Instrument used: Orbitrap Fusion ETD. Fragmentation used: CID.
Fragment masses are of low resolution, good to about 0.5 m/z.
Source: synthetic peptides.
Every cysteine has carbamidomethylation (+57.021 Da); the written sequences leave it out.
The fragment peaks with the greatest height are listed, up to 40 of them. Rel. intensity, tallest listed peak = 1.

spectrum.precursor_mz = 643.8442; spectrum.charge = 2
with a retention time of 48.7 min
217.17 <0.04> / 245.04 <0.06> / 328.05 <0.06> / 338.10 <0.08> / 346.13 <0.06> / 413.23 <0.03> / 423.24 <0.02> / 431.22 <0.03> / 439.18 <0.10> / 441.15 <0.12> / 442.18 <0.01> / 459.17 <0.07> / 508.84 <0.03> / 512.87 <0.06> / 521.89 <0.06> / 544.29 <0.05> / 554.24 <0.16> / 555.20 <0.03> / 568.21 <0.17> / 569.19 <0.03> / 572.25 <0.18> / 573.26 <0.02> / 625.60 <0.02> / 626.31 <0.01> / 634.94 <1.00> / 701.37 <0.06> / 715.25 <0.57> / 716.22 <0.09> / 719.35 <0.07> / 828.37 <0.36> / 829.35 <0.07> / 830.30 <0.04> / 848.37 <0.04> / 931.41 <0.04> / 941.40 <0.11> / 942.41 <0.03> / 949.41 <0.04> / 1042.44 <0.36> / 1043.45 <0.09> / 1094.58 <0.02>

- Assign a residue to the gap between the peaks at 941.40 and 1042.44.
  That is a gap of 101.04, so it matches threonine (T) (residue mass 101.05).

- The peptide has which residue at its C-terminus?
  Arginine, R.

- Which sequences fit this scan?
  LMTILFETYR
How sure: high, 99%
Other possibilities: none

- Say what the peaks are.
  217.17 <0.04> a2 / 245.04 <0.06> b2 / 328.05 <0.06> b3-H2O / 338.10 <0.08> y2 / 346.13 <0.06> b3 / 413.23 <0.03> ? / 423.24 <0.02> ? / 431.22 <0.03> a4 / 439.18 <0.10> y3 / 441.15 <0.12> b4-H2O / 442.18 <0.01> ? / 459.17 <0.07> b4 / 508.84 <0.03> ? / 512.87 <0.06> ? / 521.89 <0.06> y8++ / 544.29 <0.05> a5 / 554.24 <0.16> b5-H2O / 555.20 <0.03> b5-H2O iso1 / 568.21 <0.17> y4 / 569.19 <0.03> y4 iso1 / 572.25 <0.18> b5 / 573.26 <0.02> b5 iso1 / 625.60 <0.02> ? / 626.31 <0.01> ? / 634.94 <1.00> prec-H2O++ / 701.37 <0.06> b6-H2O / 715.25 <0.57> y5 / 716.22 <0.09> y5 iso1 / 719.35 <0.07> b6 / 828.37 <0.36> y6 / 829.35 <0.07> y6 iso1 / 830.30 <0.04> ? / 848.37 <0.04> b7 / 931.41 <0.04> b8-H2O / 941.40 <0.11> y7 / 942.41 <0.03> y7 iso1 / 949.41 <0.04> b8 / 1042.44 <0.36> y8 / 1043.45 <0.09> y8 iso1 / 1094.58 <0.02> b9-H2O

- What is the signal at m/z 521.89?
  The peak at m/z 521.89 comes from y8++, that is, the last 8 residues (TILFETYR), charge 2+.